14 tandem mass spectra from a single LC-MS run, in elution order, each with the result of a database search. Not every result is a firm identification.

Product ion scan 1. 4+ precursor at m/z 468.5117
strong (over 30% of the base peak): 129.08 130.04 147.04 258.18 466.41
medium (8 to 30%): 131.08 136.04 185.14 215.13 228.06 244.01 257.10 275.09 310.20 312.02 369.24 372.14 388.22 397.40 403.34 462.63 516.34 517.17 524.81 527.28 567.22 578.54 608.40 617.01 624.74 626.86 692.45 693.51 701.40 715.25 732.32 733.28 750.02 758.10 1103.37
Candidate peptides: no reliable match

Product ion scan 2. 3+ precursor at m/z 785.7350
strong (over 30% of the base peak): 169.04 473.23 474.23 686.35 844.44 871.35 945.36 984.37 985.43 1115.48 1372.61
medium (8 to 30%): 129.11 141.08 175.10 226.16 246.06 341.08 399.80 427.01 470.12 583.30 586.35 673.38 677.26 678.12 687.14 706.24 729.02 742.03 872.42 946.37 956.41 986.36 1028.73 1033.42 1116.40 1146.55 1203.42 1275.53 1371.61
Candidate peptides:
- KTGSPGAGGTGIPAGNSTGNSLPASAK, very likely, 90%
Chemical formula: C97H163N31O37 | Monoisotopic mass: 2354.1826 Da | Explained intensity: 57% | Bond coverage: 9 of 26 | Protein: Dynein light intermediate chain (dync1li1.L, Q7ZXE7)
Ions assigned: b(12) = 984.37, y(5) = 473.23, b(11) = 871.35, b(12) M+1 = 985.43, y(15)++ = 686.35, y(9) = 844.44, y(10) = 945.36, b(17)++ = 706.24, y(12) = 1146.55, y(7) = 673.38, a(12) = 956.41, y(15)-H2O++ = 677.26, y(10) M+1 = 946.37, y(15) = 1371.61, y(6) = 586.35, y(1)-H2O = 129.11, b(11) M+1 = 872.42, y(13) = 1203.42

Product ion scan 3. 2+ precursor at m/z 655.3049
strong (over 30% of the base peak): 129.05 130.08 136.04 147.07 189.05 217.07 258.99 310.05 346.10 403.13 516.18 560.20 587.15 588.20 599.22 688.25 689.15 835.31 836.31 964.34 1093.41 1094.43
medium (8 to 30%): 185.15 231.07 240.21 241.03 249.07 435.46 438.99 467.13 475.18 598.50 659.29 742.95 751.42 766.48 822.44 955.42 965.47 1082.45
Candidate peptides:
- SEEEFTAINNR, near certain, 99%
Chemical formula: C54H84N16O22 | Monoisotopic mass: 1308.5946 Da | Explained intensity: 55% | Bond coverage: 7 of 10 | Protein: Lysine--tRNA ligase (XELAEV_18024946mg, A0A974D0Z8)
Ions assigned: y(7) = 835.31, b(2) = 217.07, y(5) = 587.15, y(6) = 688.25, y(4) = 516.18, y(9) = 1093.41, a(2) = 189.05, y(9) M+1 = 1094.43, y(3) = 403.13, b(3) = 346.10, y(7) M+1 = 836.31, y(6) M+1 = 689.15, y(8) = 964.34, y(5) M+1 = 588.20, b(4) = 475.18, y(8) M+1 = 965.47

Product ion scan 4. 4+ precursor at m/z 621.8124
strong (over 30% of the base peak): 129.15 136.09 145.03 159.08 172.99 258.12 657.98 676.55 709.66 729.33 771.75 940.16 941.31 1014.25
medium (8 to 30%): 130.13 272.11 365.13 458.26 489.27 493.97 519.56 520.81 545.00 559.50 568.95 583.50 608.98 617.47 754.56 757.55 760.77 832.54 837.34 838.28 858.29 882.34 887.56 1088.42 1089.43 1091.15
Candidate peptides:
- TAWVFDEKYKKPGYGAYDAFK, very likely, 90%
Chemical formula: C120H166N26O32 | Monoisotopic mass: 2483.2161 Da | Explained intensity: 52% | Bond coverage: 8 of 20
Ions assigned: a(2) = 145.03, y(17)+++ = 676.55, imm W = 159.08, y(1)-H2O = 129.15, y(18)+++ = 709.66, y(17)++ = 1014.25, b(2) = 172.99, imm Y = 136.09, y(16)++ = 940.16, y(10) = 1088.42, y(11)++ = 608.98, prec-H2O++++ = 617.47, y(10)++ = 545.00, y(3) = 365.13, b(4) = 458.26, b(8)++ = 489.27, y(13)++ = 754.56

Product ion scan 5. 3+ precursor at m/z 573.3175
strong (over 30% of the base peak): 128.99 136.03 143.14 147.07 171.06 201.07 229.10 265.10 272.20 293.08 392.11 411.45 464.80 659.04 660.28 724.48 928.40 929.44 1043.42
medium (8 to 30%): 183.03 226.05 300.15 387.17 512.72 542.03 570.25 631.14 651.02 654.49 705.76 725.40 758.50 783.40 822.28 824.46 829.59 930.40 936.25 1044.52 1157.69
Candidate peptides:
- VAVEYLDPSLEVQKK, near certain, 99%
Chemical formula: C78H128N18O25 | Monoisotopic mass: 1716.9298 Da | Explained intensity: 46% | Bond coverage: 5 of 14
Ions assigned: y(8) = 928.40, b(2) = 171.06, a(2) = 143.14, y(8) M+1 = 929.44, y(8)++ = 464.80, y(1)-H2O = 128.99, imm Y = 136.03, y(9) = 1043.42, y(1) = 147.07, y(10)-NH3++ or y(10)-H2O++ = 570.25, y(9) M+1 = 1044.52, y(5) = 631.14

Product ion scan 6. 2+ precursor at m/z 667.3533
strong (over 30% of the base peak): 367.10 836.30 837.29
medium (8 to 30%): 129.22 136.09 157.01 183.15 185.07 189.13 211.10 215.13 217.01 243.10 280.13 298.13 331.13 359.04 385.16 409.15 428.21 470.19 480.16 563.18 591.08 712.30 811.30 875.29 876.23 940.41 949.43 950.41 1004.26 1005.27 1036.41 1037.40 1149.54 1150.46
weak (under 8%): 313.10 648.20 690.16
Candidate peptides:
- SPLSIPNTDYVK, very likely, 90%
Chemical formula: C60H96N14O20 | Monoisotopic mass: 1332.6925 Da | Explained intensity: 64% | Bond coverage: 5 of 11
Ions assigned: y(7) = 836.30, y(7) M+1 = 837.29, b(4)-H2O = 367.10, y(9) = 1036.41, b(2) = 185.07, b(4) = 385.16, a(2) = 157.01, y(9) M+1 = 1037.40, b(3) = 298.13, y(8) = 949.43, b(3)-H2O = 280.13, b(5)-H2O = 480.16, imm Y = 136.09, y(8) M+1 = 950.41, y(3) = 409.15, y(10) = 1149.54, a(5) = 470.19

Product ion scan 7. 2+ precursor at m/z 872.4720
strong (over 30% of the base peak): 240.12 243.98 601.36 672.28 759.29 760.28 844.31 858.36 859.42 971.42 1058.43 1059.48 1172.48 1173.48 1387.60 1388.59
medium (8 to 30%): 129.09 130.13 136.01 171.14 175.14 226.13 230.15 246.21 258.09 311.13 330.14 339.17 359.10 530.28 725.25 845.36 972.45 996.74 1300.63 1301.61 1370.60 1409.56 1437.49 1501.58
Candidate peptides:
- VASVSQNSLVSAAGNIAR, near certain, 99%
Chemical formula: C72H126N24O26 | Monoisotopic mass: 1742.9275 Da | Explained intensity: 70% | Bond coverage: 15 of 17 | Protein: Nuclear pore complex protein Nup155 (nup155.L, Q7ZWL0)
Ions assigned: y(8) = 759.29, y(9) = 858.36, y(12) = 1172.48, y(14) = 1387.60, y(14) M+1 = 1388.59, y(10) = 971.42, y(11) = 1058.43, y(12) M+1 = 1173.48, y(7) = 672.28, y(8) M+1 = 760.28, b(3)-H2O = 240.12, y(9) M+1 = 859.42, y(6) = 601.36, y(5) = 530.28, b(3) = 258.09, y(10) M+1 = 972.45, y(13) = 1300.63, b(4)-H2O = 339.17, b(2) = 171.14, y(1) = 175.14, a(3) = 230.15, y(2) = 246.21, y(3) = 359.10, y(14)-NH3 = 1370.60

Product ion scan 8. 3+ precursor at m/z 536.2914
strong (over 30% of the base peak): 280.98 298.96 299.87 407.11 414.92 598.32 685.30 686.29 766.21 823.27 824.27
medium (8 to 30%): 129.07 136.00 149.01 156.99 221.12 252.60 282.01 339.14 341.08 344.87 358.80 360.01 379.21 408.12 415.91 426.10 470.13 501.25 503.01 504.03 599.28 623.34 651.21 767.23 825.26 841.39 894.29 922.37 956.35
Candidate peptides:
- RSYPFDGVSPLQLK, near certain, 99%
Chemical formula: C74H115N19O21 | Monoisotopic mass: 1605.8515 Da | Explained intensity: 51% | Bond coverage: 8 of 13
Ions assigned: b(3) = 407.11, b(7) = 823.27, y(6) = 685.30, y(5) = 598.32, b(7) M+1 = 824.27, b(6) = 766.21, y(6) M+1 = 686.29, b(4)++ = 252.60, b(3) M+1 = 408.12, b(5) = 651.21, a(1) = 129.07, y(4) = 501.25, b(6) M+1 = 767.23, y(5) M+1 = 599.28, a(3) = 379.21, y(9) = 956.35, y(8) = 841.39, b(8) = 922.37, imm Y = 136.00

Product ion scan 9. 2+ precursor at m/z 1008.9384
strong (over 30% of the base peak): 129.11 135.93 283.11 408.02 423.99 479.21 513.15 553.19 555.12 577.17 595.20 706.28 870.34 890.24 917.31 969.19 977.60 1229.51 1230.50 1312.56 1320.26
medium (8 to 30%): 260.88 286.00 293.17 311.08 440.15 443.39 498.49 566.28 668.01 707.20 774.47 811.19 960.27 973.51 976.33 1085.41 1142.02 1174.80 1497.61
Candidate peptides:
- YFSGEEADDIALEPEM[Oxidation]GK, toss-up, 60%
Ions assigned: y(5) = 577.17, y(1)-H2O = 129.11, y(8) = 890.24, a(2) = 283.11, y(6) = 706.28, b(2)-H2O = 293.17, b(2) = 311.08, b(5)-H2O = 566.28

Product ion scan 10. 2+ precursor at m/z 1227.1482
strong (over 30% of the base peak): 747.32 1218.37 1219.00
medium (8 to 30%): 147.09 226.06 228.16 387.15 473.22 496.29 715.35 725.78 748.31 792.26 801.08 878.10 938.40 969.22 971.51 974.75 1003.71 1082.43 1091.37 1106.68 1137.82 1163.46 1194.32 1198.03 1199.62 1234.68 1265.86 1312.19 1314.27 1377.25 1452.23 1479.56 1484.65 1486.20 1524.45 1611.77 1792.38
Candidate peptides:
- KPATVGNGEDESAELIQQINVLK, very likely, 90%
Chemical formula: C105H177N29O38 | Monoisotopic mass: 2452.2809 Da | Explained intensity: 28% | Bond coverage: 6 of 22
Ions assigned: prec-NH3++ = 1219.00, prec-H2O++ = 1218.37, y(22)++ = 1163.46, b(16) = 1611.77, y(4) = 473.22, b(10) = 969.22, y(13) = 1484.65, b(2) = 226.06, y(1) = 147.09

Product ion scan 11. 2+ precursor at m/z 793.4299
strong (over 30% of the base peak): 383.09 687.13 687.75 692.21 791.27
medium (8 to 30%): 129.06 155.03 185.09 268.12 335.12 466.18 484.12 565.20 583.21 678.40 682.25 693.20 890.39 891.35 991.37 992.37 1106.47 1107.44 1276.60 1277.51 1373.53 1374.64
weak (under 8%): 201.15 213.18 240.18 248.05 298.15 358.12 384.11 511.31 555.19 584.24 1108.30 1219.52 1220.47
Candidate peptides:
- LVPGLDTVVPMESTK, near certain, 99%
Chemical formula: C70H120N16O23S | Monoisotopic mass: 1584.8433 Da | Explained intensity: 60% | Bond coverage: 10 of 14
Ions assigned: y(6) = 692.21, y(13)++ = 687.75, y(7) = 791.27, y(6) M+1 = 693.20, y(10) = 1106.47, y(13)-H2O++ or b(7)-H2O = 678.40, y(9) = 991.37, y(10) M+1 = 1107.44, a(2) = 185.09, y(8) = 890.39, y(9) M+1 = 992.37, y(13) = 1373.53, y(12) = 1276.60, y(1)-H2O = 129.06, y(3) = 335.12, y(8) M+1 = 891.35, y(2) = 248.05, y(11) = 1219.52, b(2) = 213.18, y(11) M+1 = 1220.47

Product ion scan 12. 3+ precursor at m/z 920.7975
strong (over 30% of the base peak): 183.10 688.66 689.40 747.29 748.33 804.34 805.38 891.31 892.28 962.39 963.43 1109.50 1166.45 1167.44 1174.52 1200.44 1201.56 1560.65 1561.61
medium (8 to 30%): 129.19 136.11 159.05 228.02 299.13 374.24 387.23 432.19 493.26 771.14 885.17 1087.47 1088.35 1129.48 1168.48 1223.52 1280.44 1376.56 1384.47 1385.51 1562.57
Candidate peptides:
- ASSADYLQNHIPSPIGFASGPSQFLR, very likely, 90%
Chemical formula: C124H186N34O38 | Monoisotopic mass: 2759.3667 Da | Explained intensity: 75% | Bond coverage: 11 of 25
Ions assigned: y(8) = 891.31, y(11) = 1166.45, y(11) M+1 = 1167.44, y(8) M+1 = 892.28, y(9) = 962.39, y(15) M+1 = 1561.61, y(6) = 747.29, y(7) = 804.34, b(11) = 1200.44, y(15) = 1560.65, y(10) = 1109.50, y(9) M+1 = 963.43, y(13)++ = 688.66, b(11) M+1 = 1201.56, y(6) M+1 = 748.33, b(5) = 432.19, y(6)++ = 374.24, b(10) = 1087.47, b(3)-H2O = 228.02, b(4)-H2O = 299.13, b(13) = 1384.47, b(12)-NH3 = 1280.44, b(10) M+1 = 1088.35, imm Y = 136.11, b(2) = 159.05, y(13) = 1376.56

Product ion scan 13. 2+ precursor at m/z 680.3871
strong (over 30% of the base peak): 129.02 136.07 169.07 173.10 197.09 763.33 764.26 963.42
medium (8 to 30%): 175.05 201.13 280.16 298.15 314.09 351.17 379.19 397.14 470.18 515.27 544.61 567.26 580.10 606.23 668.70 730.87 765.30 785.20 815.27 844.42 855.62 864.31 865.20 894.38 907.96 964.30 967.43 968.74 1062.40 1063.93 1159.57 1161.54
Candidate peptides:
- SLPVTVPVWSFK, very likely, 90%
Chemical formula: C67H102N14O16 | Monoisotopic mass: 1358.7598 Da | Explained intensity: 51% | Bond coverage: 5 of 11 | Protein: AKT1 substrate 1 (Proline rich) S homeolog (akt1s1.S, Q6NRT7)
Ions assigned: y(8) = 963.42, y(6) = 763.33, y(1)-H2O = 129.02, a(2) = 173.10, y(6) M+1 = 764.26, b(3) = 298.15, b(2) = 201.13, y(10) = 1159.57, y(8) M+1 = 964.30, y(4) = 567.26, b(4)-H2O = 379.19, b(3)-H2O = 280.16, a(5) = 470.18, y(7)-H2O = 844.42, b(4) = 397.14

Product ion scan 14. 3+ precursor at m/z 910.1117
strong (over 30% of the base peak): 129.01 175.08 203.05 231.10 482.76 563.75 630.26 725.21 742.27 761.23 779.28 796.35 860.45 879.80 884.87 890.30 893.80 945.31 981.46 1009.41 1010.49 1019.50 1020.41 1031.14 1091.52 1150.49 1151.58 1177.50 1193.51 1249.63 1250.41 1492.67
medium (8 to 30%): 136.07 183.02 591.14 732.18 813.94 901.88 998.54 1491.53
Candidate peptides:
- TEPSRGNGPLPMGGGGLMEEMSALLAR, very likely, 90%
Chemical formula: C113H190N34O38S3 | Monoisotopic mass: 2727.3142 Da | Explained intensity: 53% | Bond coverage: 10 of 26
Ions assigned: b(10) = 1009.41, y(17)++ = 860.45, y(8) = 890.30, y(25)++ = 1249.63, y(10) = 1150.49, b(10) M+1 = 1010.49, y(9) = 1019.50, a(2) = 203.05, y(6) = 630.26, y(7) = 761.23, y(9) M+1 = 1020.41, y(1) = 175.08, y(10) M+1 = 1151.58, y(15) M+1 = 1492.67, b(2) = 231.10, b(7) = 742.27, y(15) = 1491.53

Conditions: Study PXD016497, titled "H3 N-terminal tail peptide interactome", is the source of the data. The sample was taken from Xenopus laevis. Protease: trypsin. Spectra were acquired by HCD fragmentation; the instrument was Orbitrap Fusion. The fragment scans are low resolution (about ±0.5 m/z).